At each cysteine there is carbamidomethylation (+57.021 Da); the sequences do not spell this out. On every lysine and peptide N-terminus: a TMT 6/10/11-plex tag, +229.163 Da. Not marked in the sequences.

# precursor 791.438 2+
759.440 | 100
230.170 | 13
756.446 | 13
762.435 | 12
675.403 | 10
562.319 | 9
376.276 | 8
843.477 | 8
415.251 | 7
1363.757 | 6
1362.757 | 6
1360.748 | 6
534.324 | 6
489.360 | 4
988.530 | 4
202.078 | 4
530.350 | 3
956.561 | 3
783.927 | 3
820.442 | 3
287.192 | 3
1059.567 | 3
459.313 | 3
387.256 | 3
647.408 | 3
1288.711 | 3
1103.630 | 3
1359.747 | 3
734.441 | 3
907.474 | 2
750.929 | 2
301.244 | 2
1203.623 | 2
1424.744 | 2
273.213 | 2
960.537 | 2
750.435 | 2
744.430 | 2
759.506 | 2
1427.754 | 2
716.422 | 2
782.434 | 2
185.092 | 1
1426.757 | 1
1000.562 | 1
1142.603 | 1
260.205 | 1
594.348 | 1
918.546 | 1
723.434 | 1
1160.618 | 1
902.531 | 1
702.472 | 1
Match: GQFLSPEAM(+15.99)K
Est. probability: 0.95
Lower-ranked matches: GQFLSPESMK (0.05)
More than one peptide fits the precursor and some of the fragments.
Chemical formula: C65[13C]8H118N14[15N]2O20S
Monoisotopic mass: 1580.8638 Da
Bonds covered: 8 of 9
Residues the ladder does not order: P6-E7
Annotation (top candidate): 376.276: y1 | 594.348: y3 | 820.442: y5 | 907.474: y6 | 287.192: b1 | 415.251: b2 | 562.319: b3 | 675.403: b4 | 762.435: b5 | 988.530: b7 | 1059.567: b8 | 459.313: y2-CH4SO | 530.350: y3-CH4SO | 756.446: y5-CH4SO | 843.477: y6-CH4SO | 956.561: y7-CH4SO | 1103.630: y8-CH4SO | 744.430: b5-H2O | 1142.603: b9-CH4SO | 387.256: a2 | 534.324: a3 | 647.408: a4 | 734.441: a5 | 960.537: a7 | 759.440: p-CH4SO^2+ | 782.434: p-H2O^2+ | 230.170: intact tag

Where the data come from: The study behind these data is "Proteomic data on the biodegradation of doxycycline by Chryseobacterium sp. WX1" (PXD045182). The sample analysed here came from Chryseobacterium sp. P567. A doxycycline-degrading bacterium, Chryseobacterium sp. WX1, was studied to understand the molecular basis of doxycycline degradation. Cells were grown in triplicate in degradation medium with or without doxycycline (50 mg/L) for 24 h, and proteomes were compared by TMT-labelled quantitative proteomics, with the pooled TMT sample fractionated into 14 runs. The sample: strain: WX1; material: cells; time: 24 h; medium: doxycycline degradation medium. Peptides were produced with trypsin as the protease. Spectra were recorded on Orbitrap Exploris 480 using HCD fragmentation.